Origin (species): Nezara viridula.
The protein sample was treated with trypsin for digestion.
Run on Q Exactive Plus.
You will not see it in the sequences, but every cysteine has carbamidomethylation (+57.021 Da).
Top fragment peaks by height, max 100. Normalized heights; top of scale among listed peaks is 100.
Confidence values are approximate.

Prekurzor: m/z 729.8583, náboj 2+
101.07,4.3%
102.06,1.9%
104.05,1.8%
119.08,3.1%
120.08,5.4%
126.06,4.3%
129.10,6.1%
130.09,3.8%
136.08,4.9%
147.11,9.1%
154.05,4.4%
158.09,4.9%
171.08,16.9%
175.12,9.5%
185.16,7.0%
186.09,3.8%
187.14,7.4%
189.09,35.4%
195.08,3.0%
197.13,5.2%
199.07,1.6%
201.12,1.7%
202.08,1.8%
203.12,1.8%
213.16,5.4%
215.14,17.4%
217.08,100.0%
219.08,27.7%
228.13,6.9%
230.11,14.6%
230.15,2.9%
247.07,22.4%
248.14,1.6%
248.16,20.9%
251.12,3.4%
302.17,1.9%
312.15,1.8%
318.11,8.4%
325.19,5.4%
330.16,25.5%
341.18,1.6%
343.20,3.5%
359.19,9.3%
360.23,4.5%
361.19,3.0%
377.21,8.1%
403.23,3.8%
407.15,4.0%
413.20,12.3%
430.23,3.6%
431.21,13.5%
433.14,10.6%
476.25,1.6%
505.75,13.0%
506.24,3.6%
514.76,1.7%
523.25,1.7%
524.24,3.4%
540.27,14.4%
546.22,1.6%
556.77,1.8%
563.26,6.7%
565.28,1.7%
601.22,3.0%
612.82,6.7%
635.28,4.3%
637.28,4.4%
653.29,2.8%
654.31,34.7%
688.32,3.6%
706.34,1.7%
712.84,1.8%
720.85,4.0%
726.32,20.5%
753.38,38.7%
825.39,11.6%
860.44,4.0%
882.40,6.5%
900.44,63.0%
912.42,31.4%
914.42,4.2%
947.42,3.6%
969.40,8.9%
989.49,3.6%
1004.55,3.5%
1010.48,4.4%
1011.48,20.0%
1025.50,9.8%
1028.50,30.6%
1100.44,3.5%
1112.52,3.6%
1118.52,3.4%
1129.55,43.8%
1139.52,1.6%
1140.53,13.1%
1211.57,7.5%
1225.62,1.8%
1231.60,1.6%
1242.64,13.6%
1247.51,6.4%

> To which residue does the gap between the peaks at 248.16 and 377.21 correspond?
Spacing 129.05 -> glutamate (E), residue mass 129.04.

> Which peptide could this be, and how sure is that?
  SELTQFVNYETK (99%)

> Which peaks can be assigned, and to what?
101.07 → imm. Q
102.06 → imm. E
120.08 → imm. F
129.10 → y1-H2O
130.09 → y1-NH3
136.08 → imm. Y
147.11 → y1
187.14 → int. LT-CO
189.09 → a2
197.13 → int. LT-H2O
199.07 → b2-H2O
215.14 → int. LT
217.08 → b2
230.11 → int. TQ
230.15 → y2-H2O
248.16 → y2
302.17 → a3
312.15 → b3-H2O
325.19 → int. LTQ-H2O
330.16 → b3
343.20 → int. LTQ
359.19 → y3-H2O
361.19 → int. FVN
377.21 → y3
407.15 → int. NYE
413.20 → b4-H2O
431.21 → b4
476.25 → int. TQFV
505.75 → y8-H2O++
506.24 → y8-NH3++
514.76 → y8++
540.27 → y4
556.77 → y9-NH3++
565.28 → y9++
612.82 → y10-H2O++
637.28 → y5-NH3
654.31 → y5
688.32 → b6-H2O
706.34 → b6
720.85 → precursor-H2O++
753.38 → y6
900.44 → y7
1011.48 → y8-NH3
1028.50 → y8
1112.52 → y9-NH3
1129.55 → y9
1225.62 → y10-NH3
1242.64 → y10